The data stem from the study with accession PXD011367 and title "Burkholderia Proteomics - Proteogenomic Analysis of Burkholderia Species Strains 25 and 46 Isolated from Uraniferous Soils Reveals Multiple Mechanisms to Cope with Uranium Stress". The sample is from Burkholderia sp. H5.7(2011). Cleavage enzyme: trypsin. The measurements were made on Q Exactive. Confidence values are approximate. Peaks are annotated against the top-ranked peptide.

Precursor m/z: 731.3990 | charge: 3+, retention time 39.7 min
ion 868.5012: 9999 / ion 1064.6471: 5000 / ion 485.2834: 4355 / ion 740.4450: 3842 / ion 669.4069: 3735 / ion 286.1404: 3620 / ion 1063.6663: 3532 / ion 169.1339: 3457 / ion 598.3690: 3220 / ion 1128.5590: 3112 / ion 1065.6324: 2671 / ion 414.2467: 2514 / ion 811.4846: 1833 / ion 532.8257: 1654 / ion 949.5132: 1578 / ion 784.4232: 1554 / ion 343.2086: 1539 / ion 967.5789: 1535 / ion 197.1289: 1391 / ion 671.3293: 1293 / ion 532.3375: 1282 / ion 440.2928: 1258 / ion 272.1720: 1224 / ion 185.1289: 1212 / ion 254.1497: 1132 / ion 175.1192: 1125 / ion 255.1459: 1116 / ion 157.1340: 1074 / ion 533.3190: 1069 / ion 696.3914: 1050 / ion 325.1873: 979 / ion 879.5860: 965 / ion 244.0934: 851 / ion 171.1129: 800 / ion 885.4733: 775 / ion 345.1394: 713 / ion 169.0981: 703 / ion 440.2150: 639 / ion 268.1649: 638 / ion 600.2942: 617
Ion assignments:
175.1192: y1 +R
272.1720: y2 +P
343.2086: y3 +A
414.2467: y4 +A
485.2834: y5 +A
598.3690: y6 +L
669.4069: y7 +A
740.4450: y8 +A
811.4846: y9 +A
868.5012: y10 +G
967.5789: y11 +V
185.1289: b2 +LA
600.2942: b6
671.3293: b7 +A
784.4232: b8 +L
885.4733: b9 +T
1128.5590: b12 +AGD
255.1459: y2-NH3
157.1340: a2
169.0981: internal AP
169.1339: internal PV-CO
197.1289: internal PV
244.0934: internal DGA
254.1497: internal PVG
325.1873: internal PVGA
345.1394: internal TAGD
Peptide candidates:
- LADKDGALTAGDPVGAAALAAAPR (99%)
Formula: C94H158N28O32
Monoisotopic mass: 2191.1597 Da
Error: +7.1 ppm
Intensity explained: 68%
Precursor neutral mass: 2191.175 Da
Stretches of unproven order: L1-A2, D3-G6, A10-D12